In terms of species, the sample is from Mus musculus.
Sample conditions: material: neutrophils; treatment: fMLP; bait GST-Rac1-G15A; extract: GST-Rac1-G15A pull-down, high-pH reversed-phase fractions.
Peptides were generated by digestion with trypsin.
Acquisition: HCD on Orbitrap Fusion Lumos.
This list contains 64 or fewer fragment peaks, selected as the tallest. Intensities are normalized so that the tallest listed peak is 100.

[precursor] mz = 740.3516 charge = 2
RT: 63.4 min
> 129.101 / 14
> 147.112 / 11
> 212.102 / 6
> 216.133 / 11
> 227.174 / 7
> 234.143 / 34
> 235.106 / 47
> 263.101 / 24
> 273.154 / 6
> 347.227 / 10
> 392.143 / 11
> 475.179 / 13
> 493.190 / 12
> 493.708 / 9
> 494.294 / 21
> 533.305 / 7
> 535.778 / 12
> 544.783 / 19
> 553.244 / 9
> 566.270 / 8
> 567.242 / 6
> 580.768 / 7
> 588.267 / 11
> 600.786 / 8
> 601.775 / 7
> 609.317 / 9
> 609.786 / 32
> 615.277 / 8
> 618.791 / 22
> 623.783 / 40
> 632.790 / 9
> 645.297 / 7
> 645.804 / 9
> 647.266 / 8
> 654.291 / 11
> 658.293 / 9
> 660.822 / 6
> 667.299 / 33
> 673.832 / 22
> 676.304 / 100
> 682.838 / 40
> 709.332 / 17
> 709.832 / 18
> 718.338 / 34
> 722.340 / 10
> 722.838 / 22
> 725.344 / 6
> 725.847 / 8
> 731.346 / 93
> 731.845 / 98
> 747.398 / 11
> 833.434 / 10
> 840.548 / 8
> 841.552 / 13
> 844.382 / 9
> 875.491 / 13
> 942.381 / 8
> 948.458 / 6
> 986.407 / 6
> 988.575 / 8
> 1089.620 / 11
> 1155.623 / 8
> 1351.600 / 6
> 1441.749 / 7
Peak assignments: 147.112 y1+ +K, 234.143 y2+ +S, 347.227 y3+ +L, 494.294 y4+ +F, 647.266 y5+ +D(+37.95), 544.783 y9++, 682.838 y11++ +FE, 263.101 b2+ +DF, 392.143 b3+ +E, 493.190 b4+ +T, 833.434 b7+ +LKV, 986.407 b8+ +D(+37.95), 493.708 b8++, 567.242 b9++ +F, 623.783 b10++ +L, 667.299 b11++ +S, 129.101 y1-H2O+, 216.133 y2-H2O+, 535.778 y9-H2O++, 600.786 y10-NH3++, 673.832 y11-H2O++, 475.179 b4-H2O+, 588.267 b5-H2O+, 658.293 b11-H2O++, 235.106 a2+, 731.346 prec-H2O++, 731.845 prec-H2O++ isotope
Peptide matches:
#1 DFETLKVDFLSK and a calcium ion in place of two protons (+37.947 Da), position not fixed by the fragments, probability 0.90
Protein match: Glutathione S-transferase class-mu 26 kDa isozyme (P08515) | Organism: Schistosoma japonicum | Neutral mass: 1478.689 Da